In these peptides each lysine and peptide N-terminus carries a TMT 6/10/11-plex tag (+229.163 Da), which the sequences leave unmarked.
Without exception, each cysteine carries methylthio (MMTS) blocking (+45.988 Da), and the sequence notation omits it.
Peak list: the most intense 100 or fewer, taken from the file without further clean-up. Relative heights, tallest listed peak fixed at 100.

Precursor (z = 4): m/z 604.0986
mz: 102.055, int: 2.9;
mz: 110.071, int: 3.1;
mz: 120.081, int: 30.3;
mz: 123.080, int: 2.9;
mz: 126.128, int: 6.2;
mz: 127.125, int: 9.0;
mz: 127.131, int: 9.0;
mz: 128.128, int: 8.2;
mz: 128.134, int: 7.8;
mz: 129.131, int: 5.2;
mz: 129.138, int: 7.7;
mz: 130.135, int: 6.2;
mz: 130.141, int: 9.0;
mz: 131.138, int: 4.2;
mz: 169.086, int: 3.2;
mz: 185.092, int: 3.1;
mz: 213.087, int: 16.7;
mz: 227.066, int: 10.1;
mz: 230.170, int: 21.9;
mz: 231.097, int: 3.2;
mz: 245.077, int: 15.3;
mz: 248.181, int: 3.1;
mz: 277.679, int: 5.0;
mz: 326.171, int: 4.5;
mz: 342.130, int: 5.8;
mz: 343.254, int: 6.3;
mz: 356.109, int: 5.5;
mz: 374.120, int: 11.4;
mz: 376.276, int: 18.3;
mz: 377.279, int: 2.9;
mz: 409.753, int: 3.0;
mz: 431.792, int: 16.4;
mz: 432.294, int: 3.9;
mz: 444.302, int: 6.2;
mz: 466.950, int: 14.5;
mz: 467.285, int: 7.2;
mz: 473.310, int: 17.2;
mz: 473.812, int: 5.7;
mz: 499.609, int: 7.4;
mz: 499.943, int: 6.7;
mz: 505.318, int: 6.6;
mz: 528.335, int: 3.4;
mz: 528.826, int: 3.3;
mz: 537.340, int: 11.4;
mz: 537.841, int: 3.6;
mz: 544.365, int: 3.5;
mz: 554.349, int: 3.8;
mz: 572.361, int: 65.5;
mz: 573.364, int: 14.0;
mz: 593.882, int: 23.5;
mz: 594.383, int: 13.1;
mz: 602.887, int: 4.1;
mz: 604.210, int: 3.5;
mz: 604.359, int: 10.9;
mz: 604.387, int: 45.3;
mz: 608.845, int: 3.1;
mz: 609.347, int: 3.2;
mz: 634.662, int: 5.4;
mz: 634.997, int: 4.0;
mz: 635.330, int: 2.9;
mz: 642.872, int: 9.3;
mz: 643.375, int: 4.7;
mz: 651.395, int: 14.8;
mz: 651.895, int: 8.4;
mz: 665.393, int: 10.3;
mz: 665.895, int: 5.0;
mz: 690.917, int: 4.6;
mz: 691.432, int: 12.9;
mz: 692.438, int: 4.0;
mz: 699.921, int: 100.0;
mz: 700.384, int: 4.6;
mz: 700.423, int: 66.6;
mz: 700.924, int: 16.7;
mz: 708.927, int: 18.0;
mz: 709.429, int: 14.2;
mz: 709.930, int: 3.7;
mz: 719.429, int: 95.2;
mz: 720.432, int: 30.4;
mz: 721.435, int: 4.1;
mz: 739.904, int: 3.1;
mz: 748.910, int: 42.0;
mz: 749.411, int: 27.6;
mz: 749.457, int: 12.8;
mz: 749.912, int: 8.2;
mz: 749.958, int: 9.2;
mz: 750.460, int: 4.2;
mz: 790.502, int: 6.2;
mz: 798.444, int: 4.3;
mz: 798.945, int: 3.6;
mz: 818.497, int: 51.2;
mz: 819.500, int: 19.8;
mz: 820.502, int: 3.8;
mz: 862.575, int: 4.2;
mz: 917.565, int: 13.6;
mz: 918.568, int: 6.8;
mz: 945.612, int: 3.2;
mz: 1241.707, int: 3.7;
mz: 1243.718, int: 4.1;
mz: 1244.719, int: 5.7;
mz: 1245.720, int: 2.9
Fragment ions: 102.055 -> immonium E; 120.081 -> immonium F; 126.128 -> tag reporter; 127.125 -> tag reporter; 127.131 -> tag reporter; 128.128 -> tag reporter; 128.134 -> tag reporter; 129.131 -> tag reporter; 129.138 -> tag reporter; 130.135 -> tag reporter; 130.141 -> tag reporter; 131.138 -> tag reporter; 185.092 -> int PD-CO; 213.087 -> int PD; 230.170 -> cleaved tag; 326.171 -> int PDL; 343.254 -> b(1); 376.276 -> y(1); 377.279 -> y(1) iso1; 431.792 -> y(3)++; 432.294 -> y(3)++ iso1; 444.302 -> b(2); 473.310 -> y(4)-H3PO4++; 473.812 -> y(4)-H3PO4++ iso1; 499.609 -> y(8)+++; 499.943 -> y(8)+++ iso1; 505.318 -> y(2); 537.340 -> y(5)-H3PO4++; 537.841 -> y(5)-H3PO4++ iso1; 544.365 -> a(3); 554.349 -> b(3)-H2O; 572.361 -> b(3); 573.364 -> b(3) iso1; 593.882 -> y(6)-H3PO4++; 594.383 -> y(6)-H3PO4++ iso1; 642.872 -> y(6)++; 643.375 -> y(6)++ iso1; 651.395 -> y(7)-H3PO4++; 651.895 -> y(7)-H3PO4++ iso1; 691.432 -> a(4); 692.438 -> a(4) iso1; 699.921 -> y(8)-H3PO4++; 700.384 -> y(7)++; 700.423 -> y(8)-H3PO4++ iso1; 700.924 -> y(8)-H3PO4++ iso2; 719.429 -> b(4); 720.432 -> b(4) iso1; 721.435 -> b(4) iso2; 739.904 -> y(8)-H2O++; 748.910 -> y(8)++; 749.411 -> y(8)++ iso1; 749.457 -> y(9)-H3PO4++; 749.912 -> y(8)++ iso2; 749.958 -> y(9)-H3PO4++ iso1; 750.460 -> y(9)-H3PO4++ iso2; 790.502 -> a(5); 798.444 -> y(9)++; 798.945 -> y(9)++ iso1; 818.497 -> b(5); 819.500 -> b(5) iso1; 820.502 -> b(5) iso2; 862.575 -> y(3); 917.565 -> b(6); 918.568 -> b(6) iso1; 945.612 -> y(4)-H3PO4
Suggested sequence: ITQFVVPDLQT[Phospho]KEK
Confidence in the match: 0.99
Monoisotopic mass: 2412.3638 Da | Precursor mass error: +0.6 ppm | Matched intensity: 79% | Bonds covered: 11 of 13 | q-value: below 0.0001 | Species: Mus musculus | Order not shown by the fragments: L9-T11

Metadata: Biological source: Mus musculus. Conditions of this sample: strain: C57BL/6J; material: quadriceps muscle; extract: TiO2 phosphopeptide enrichment (acetyl-lysine flow-through); sex: male; mixed groups: young, aged, aged + Corylin, pooled reference. Digestion protease: trypsin. Data acquired on Orbitrap Fusion Lumos.